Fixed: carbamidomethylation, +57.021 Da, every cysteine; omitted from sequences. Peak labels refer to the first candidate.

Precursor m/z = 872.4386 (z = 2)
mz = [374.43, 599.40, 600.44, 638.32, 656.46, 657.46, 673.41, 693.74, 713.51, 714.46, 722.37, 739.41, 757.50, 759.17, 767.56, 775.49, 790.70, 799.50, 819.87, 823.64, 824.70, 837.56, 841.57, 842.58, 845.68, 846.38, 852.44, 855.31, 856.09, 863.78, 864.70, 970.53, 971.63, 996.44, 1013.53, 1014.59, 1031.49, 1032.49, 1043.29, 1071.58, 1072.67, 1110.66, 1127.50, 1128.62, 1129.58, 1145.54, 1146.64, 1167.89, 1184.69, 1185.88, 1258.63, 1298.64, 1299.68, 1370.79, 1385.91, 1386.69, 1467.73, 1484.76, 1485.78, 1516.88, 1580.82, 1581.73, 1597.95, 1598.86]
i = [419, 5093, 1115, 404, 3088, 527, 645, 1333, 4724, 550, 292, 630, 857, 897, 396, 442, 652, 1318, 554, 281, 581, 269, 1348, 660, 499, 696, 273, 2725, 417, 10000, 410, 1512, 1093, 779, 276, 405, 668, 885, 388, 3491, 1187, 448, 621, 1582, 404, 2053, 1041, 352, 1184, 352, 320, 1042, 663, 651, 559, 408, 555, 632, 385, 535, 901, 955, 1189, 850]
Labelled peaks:
  863.78 precursor-H2O++
  599.40 y5
  713.51 y6
  1071.58 y9
  656.46 b6-NH3
  1145.54 b10
  1128.62 b10-NH3
  970.53 y8
  841.57 y7
  693.74 y12++
  799.50 y14-H2O++
  1597.95 b14
  1072.67 y9 13C
  1184.69 y10
  600.44 y5 13C
  971.63 y8 13C
  1298.64 y11
  1146.64 b10 13C
  1581.73 b14-NH3 13C
  1580.82 b14-NH3
  759.17 y13++
  757.50 b7-NH3
  1031.49 b9
  1299.68 y11 13C
  842.58 y7 13C
  1370.79 b12
  673.41 b6
  1484.76 b13
  1127.50 b10-H2O
  1467.73 b13-NH3
  714.46 y6 13C
  1516.88 y13
  657.46 b6-NH3 13C
  374.43 y3
  1014.59 b9-NH3
  1129.58 b10-NH3 13C
  1485.78 b13 13C
  1185.88 y10 13C
  1013.53 b9-H2O
Candidate peptides:
1) QVMSNLTEQNPQNIK 0.99

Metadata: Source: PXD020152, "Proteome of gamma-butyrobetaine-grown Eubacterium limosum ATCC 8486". Source species: Eubacterium limosum. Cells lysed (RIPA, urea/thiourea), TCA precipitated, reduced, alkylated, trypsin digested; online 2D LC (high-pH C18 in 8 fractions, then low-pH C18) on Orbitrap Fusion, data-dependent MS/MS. Digested with trypsin. The mass spectrometer used for acquisition was Orbitrap Fusion. Fragments were measured at unit resolution, so match them within 0.5 m/z.